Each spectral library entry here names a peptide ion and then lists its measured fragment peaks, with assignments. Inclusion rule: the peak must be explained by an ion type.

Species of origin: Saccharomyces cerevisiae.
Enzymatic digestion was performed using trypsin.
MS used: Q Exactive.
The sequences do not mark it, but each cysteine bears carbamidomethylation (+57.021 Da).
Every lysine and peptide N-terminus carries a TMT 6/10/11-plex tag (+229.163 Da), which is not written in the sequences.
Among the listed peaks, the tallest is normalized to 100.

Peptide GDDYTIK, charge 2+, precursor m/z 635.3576
136.076 -> 10 "immonium Y"
230.171 -> 100 "tag ion"
287.193 -> 4 "b1"
376.277 -> 37 "y1"
402.220 -> 17 "b2"
489.361 -> 14 "y2"
517.247 -> 46 "b3"
590.409 -> 10 "y3"
626.355 -> 4 "p-H2O++"
652.315 -> 4 "a4"
680.310 -> 15 "b4"
753.361 -> 7 "a5"
753.472 -> 20 "y4"
763.347 -> 7 "b5-H2O"
781.357 -> 21 "b5"
866.446 -> 5 "a6"
868.500 -> 7 "y5"
876.431 -> 4 "b6-H2O"
894.437 -> 9 "b6"
Probability: 99%

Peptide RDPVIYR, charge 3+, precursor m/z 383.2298
112.087 -> 16 "immonium R-NH3"
136.076 -> 100 "immonium Y"
158.093 -> 23 "y1-NH3"
175.119 -> 75 "y1"
193.640 -> 61 "b1++"
230.171 -> 83 "tag ion"
251.153 -> 76 "b2++"
310.213 -> 6 "int. PVI"
321.157 -> 23 "y2-NH3"
338.183 -> 26 "y2"
349.214 -> 6 "b4++"
451.267 -> 34 "y3"
473.276 -> 34 "int. PVIY"
484.273 -> 43 "b2-NH3"
550.336 -> 7 "y4"
581.326 -> 7 "b3-NH3"
647.389 -> 29 "y5"
Probability: 99%